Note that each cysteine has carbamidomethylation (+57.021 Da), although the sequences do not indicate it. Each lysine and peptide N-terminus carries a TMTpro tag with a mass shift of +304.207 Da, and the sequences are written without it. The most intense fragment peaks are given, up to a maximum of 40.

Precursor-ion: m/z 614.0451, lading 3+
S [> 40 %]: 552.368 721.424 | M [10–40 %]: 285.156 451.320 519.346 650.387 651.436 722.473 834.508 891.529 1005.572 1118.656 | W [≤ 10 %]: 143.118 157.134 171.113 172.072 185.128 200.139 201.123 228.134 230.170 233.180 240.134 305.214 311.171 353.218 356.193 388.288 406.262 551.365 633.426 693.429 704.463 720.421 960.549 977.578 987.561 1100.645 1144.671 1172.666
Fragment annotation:
y1 +K 451.320
y2 +T 552.368
y3 +V 651.436
y4 +A 722.473
b1 +T 406.262
b2 +L 519.346
b3 +M 650.387
b4 +A 721.424
b5 +L 834.508
b6 +G 891.529
b7 +N 1005.572
b8 +L 1118.656
y3-H2O 633.426
y4-H2O 704.463
b7-H2O 987.561
b8-H2O 1100.645
b9-NH3 1172.666
a4 693.429
a7 977.578
int(LG-CO) 143.118
int(AL-CO) 157.134
int(LG) 171.113
int(GN) 172.072
int(AL) 185.128
int(NL-CO) 200.139
int(VT) 201.123
int(NL) 228.134
int(LGN) 285.156
int(ALGN) 356.193
tag ion 305.214
Possible sequences:
- TLMALGNLAVTK	99%
Modified residues: only the fixed ones
Calculated mass: 1839.1149 Da
Intensity explained: 95%
Backbone bonds with an ion: 11 of 11
Observed mass: 1839.113 Da

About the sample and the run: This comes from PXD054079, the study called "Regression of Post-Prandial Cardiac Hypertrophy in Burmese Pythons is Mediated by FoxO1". The sample is from Python bivittatus. Sample conditions: material: heart ventricle tissue; mixed: pooled feeding timepoints (TMT multiplex). The proteins were cleaved with trypsin. Which instrument? Q Exactive HF-X. Fragment m/z values are singly charged equivalents where a charge could be assigned, and as recorded otherwise.